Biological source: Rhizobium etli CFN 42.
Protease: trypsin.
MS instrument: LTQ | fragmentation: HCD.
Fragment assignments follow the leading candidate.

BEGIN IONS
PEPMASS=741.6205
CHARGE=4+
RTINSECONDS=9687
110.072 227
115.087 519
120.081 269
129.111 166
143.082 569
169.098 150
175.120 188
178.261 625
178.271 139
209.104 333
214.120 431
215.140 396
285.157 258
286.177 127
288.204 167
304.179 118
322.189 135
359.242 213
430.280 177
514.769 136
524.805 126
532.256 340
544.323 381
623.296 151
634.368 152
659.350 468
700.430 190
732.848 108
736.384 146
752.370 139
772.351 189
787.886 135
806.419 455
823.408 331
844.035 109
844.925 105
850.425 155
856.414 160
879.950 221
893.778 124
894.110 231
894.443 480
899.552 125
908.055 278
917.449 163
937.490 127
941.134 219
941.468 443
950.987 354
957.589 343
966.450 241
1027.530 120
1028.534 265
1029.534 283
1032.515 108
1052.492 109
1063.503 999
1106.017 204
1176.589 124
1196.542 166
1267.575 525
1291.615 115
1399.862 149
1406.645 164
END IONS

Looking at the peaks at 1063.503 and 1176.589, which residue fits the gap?
Gap of 113.086 observed, consistent with residue mass 113.084 for leucine or isoleucine (L/I).

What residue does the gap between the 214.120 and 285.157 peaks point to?
Spacing 71.037 -> alanine (A), residue mass 71.037.

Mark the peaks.
175.12 → y(1)
288.20 → y(2)
359.24 → y(3)
430.28 → y(4)
544.32 → y(5)
659.35 → y(6)
806.42 → y(7)
966.45 → y(8)
1063.50 → y(9)
532.26 → y(9)++
1176.59 → y(10)
1291.62 → y(11)
1406.65 → y(12)
772.35 → y(13)++
1106.02 → y(19)++
893.78 → y(23)+++
917.45 → y(24)+++
941.13 → y(25)+++
143.08 → b(2)
214.12 → b(3)
285.16 → b(4)
894.44 → b(17)++
950.99 → b(18)++
115.09 → a(2)
110.07 → imm(H)
120.08 → imm(F)
894.11 → y(23)+++ isotope
941.47 → y(25)+++ isotope

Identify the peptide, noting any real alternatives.
  AAAAIELLHC[+57.0215]ASLVHDDLPC[+57.0215]FDNAALR	0.99

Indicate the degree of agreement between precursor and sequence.
m/z (calc) = 741.6180; error = +3.4 ppm.